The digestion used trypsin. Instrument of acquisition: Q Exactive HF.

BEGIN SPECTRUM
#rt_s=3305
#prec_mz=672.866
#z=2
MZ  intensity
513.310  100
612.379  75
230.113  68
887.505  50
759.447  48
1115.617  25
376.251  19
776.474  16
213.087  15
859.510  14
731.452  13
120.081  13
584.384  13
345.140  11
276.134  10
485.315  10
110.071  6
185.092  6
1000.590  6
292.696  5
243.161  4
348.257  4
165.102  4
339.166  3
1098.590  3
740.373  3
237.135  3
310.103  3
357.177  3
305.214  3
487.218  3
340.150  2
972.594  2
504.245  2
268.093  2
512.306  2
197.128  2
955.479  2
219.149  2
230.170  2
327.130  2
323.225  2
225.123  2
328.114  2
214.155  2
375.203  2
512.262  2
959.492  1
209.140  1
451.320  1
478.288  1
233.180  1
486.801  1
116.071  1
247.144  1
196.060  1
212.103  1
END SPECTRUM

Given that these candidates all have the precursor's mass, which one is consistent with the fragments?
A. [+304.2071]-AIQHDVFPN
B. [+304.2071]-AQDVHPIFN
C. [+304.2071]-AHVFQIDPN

(C)
b and y ion matches: 3 for A, 1 for B and 9 for C.

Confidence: 99%
Interpreted peaks: {"y2 +PN": 230.113, "y3 +D": 345.140, "b1 +[+304.2071]-A": 376.251, "b2 +H": 513.310, "b3 +V": 612.379, "b4 +F": 759.447, "b5 +Q": 887.505, "b6 +I": 1000.590, "b7 +D": 1115.617, "y2-H2O": 212.103, "y2-NH3": 213.087, "y3-H2O": 327.130, "y3-NH3": 328.114, "b7-NH3": 1098.590, "a1": 348.257, "a2": 485.315, "a3": 584.384, "a4": 731.452, "a5": 859.510, "a6": 972.594, "int(HV-CO)": 209.140, "int(VF-CO)": 219.149, "int(HV)": 237.135, "int(VF)": 247.144, "int(FQ)": 276.134, "int(QID)": 357.177, "int(VFQ)": 375.203, "int(FQID)": 504.245, "int(HVFQ)": 512.262, "imm. H": 110.071, "imm. F": 120.081, "cleaved tag": 305.214}